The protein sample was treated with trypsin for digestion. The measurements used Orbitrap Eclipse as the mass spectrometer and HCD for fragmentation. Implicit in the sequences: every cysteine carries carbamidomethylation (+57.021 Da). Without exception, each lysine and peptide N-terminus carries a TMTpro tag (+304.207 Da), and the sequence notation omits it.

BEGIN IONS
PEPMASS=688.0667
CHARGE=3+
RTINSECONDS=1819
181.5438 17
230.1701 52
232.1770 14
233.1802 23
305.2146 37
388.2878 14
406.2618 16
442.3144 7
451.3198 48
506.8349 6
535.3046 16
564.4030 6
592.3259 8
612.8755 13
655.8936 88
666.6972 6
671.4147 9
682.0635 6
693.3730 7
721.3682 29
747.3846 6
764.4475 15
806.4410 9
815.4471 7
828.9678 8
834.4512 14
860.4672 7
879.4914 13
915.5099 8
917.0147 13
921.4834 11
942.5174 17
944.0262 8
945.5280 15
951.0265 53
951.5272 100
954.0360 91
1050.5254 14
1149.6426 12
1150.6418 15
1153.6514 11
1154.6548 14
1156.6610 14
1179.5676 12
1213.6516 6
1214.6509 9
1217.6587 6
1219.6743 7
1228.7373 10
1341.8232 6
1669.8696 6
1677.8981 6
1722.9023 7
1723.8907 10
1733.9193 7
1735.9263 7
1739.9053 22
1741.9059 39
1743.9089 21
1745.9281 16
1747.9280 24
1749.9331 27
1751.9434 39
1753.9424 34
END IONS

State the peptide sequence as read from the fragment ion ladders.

The precursor appears at m/z 688.0667 with charge 3+; its neutral mass is 2061.178 Da.

Reading from the C-terminal end, the y series starts at water plus a proton (19.018):
y1 451.3198: +432.3020 = K(+304.21)
y 1228.7373: +777.4175 = a gap that this step does not resolve
y 1341.8232: +113.0859 = L/I
Spacing between the final y ion and MH+: 720.36 = a gap that this step does not resolve

b series, read from the N-terminus, beginning at a proton (1.007):
b1 406.2618: +405.2545 = T with the terminal +304.21
b2 535.3046: +129.0428 = E
b3 592.3259: +57.0213 = G
b4 721.3682: +129.0423 = E
b5 834.4512: +113.0830 = L/I
b6 921.4834: +87.0322 = S
b7 1050.5254: +129.0420 = E
b8 1179.5676: +129.0422 = E
From the final b ion to the whole peptide (MH+ minus water): 864.61 = possibly K(+304.21) + K(+304.21)

Joining the ladders at b 1179.5676 and y 451.3198: 432.31 = K(+304.21)

The matched peptide is TEGELSEEKK, calculated mass 2061.178 Da. The mass differences alone cannot distinguish L from I.

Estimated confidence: 99%
Annotated peaks: y1 451.3198, y2++ 442.3144, y3++ 506.8349, y5 1228.7373, y6 1341.8232, y6++ 671.4147, y8++ 764.4475, y9++ 828.9678, b1 406.2618, b2 535.3046, b3 592.3259, b4 721.3682, b5 834.4512, b6 921.4834, b7 1050.5254, b8 1179.5676, b9++ 806.4410, a4 693.3730, precursor-H2O+++ 682.0635, whole tag 305.2146